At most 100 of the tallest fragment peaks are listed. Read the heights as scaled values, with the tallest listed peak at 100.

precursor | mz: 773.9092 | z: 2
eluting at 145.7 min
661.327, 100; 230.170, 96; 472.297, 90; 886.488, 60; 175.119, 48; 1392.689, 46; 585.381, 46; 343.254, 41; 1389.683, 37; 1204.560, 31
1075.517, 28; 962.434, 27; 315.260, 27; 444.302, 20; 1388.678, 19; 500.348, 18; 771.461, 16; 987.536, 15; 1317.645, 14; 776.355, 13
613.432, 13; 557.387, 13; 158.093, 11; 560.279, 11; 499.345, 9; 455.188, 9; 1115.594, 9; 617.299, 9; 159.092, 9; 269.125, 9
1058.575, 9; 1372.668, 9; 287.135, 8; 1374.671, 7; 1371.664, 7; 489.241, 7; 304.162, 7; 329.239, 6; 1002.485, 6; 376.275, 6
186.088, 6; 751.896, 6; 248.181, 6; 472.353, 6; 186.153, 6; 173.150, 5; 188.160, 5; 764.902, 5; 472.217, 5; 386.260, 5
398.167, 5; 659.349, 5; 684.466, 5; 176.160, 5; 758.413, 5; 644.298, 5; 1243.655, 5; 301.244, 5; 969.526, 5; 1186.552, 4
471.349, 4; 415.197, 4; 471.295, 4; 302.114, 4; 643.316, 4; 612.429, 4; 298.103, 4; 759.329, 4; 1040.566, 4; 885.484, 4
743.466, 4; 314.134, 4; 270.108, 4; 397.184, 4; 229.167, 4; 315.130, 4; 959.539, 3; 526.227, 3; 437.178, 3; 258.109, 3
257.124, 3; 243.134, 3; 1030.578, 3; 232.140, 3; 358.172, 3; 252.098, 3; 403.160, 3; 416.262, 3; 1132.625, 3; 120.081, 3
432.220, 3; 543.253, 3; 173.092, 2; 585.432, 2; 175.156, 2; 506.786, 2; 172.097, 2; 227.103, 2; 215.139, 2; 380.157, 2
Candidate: [TMT6plex]-LQ[Deamidated]IWDTAGQER
Estimated probability: 0.40
Competing matches: [TMT6plex]-LQ[Deamidated]LWDTAGQER (prob. 0.40); [TMT6plex]-IQ[Deamidated]LWDTAGQER (prob. 0.10); [TMT6plex]-IQ[Deamidated]IWDTAGQER (prob. 0.10)
Assigned peaks for the first candidate: y1 +R (175.119), y2 +E (304.162), y3 +Q (432.220), y4 +G (489.241), y5 +A (560.279), y6 +T (661.327), y7 +D (776.355), y8 +W (962.434), y9 +I (1075.517), y10 +Q[Deamidated] (1204.560), b1 +[TMT6plex]-L (343.254), b2 +Q[Deamidated] (472.297), b3 +I (585.381), b4 +W (771.461), b5 +D (886.488), b6 +T (987.536), b7 +A (1058.575), b8 +G (1115.594), b9 +Q (1243.655), y1-NH3 (158.093), y2-NH3 (287.135), y3-NH3 (415.197), y4-NH3 (472.217), y5-NH3 (543.253), y6-H2O (643.316), y6-NH3 (644.298), y7-NH3 (759.329), y10-H2O (1186.552), b6-H2O (969.526), b7-H2O (1040.566), a1 (315.260), a2 (444.302), a3 (557.387), a4 (743.466), a6 (959.539), a7 (1030.578), precursor-H2O 2+ (764.902), int. TA (173.092), int. GQ (186.088), int. Q[Deamidated]I-CO (215.139), int. Q[Deamidated]I (243.134), int. AGQ (257.124), int. QE (258.109), int. WD (302.114), int. GQE (315.130), int. TAGQ (358.172), int. WDT (403.160), immonium W (159.092), whole tag (230.170)

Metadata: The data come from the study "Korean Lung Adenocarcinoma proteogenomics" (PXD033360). Species sampled: Homo sapiens. Sample details: material: lung tissue; clinical group: never-smoker lung adenocarcinoma without EGFR or ALK alteration; extract: tryptic peptides, high-pH reversed-phase fraction, global proteome; fraction: 10. The digesting enzyme was trypsin. These are HCD spectra acquired on Q Exactive.